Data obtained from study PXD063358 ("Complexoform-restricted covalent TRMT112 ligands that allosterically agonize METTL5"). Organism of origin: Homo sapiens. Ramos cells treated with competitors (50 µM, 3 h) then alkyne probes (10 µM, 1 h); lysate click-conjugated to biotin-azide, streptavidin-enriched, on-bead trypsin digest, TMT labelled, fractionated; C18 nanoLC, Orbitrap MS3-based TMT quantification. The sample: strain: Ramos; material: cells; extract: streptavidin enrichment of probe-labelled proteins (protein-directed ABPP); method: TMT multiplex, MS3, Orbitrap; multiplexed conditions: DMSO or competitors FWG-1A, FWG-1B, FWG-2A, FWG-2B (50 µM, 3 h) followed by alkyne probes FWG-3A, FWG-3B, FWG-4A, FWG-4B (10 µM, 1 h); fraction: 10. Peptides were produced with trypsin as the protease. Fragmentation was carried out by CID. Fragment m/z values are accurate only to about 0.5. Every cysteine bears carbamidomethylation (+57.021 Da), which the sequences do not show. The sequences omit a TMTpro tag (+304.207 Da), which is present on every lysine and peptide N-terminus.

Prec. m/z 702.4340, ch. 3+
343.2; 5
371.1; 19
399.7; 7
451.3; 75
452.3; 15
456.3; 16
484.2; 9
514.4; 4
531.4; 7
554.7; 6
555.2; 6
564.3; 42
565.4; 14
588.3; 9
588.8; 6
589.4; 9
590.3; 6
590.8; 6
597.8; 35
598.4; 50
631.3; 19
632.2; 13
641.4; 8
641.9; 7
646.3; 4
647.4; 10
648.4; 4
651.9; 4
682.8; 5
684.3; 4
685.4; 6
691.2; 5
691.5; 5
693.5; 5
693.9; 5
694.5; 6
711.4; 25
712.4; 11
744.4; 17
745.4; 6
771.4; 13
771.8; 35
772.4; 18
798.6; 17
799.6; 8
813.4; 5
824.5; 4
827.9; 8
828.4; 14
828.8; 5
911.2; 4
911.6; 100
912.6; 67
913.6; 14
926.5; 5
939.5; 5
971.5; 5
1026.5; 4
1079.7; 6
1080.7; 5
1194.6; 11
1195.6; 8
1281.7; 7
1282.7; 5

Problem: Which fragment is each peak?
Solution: {"451.3": "y1+", "564.3": "y2+", "711.4": "y3+", "824.5": "y4+", "939.5": "y5+", "1026.5": "y6+", "1194.6": "y8+", "597.8": "y8++", "588.3": "b3+", "685.4": "b4+", "798.6": "b5+", "911.6": "b6+", "456.3": "b6++", "1079.7": "b8+", "1281.7": "b10+", "641.4": "b10++", "771.8": "b12++", "828.4": "b13++", "693.5": "y3-H2O+", "694.5": "y3-NH3+", "588.8": "y8-H2O++", "452.3": "y1+ M+1", "565.4": "y2+ M+1", "712.4": "y3+ M+1", "799.6": "b5+ M+1", "912.6": "b6+ M+1", "1195.6": "y8+ M+1", "1282.7": "b10+ M+1"}

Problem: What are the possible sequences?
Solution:
1) LLGPLLPASDLM[+15.9949]LK (0.99)

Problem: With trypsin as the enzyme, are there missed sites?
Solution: Zero missed sites.

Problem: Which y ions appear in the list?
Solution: y1, y2, y3, y4, y5, y6 and y8.

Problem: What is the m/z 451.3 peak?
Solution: m/z: 451.3 | Ion: y1+ | Description: the last residue (K), charge 1+

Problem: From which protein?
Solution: Glucocorticoid-induced transcript 1 protein (GLCCI1, Q86VQ1), residues 465 to 478.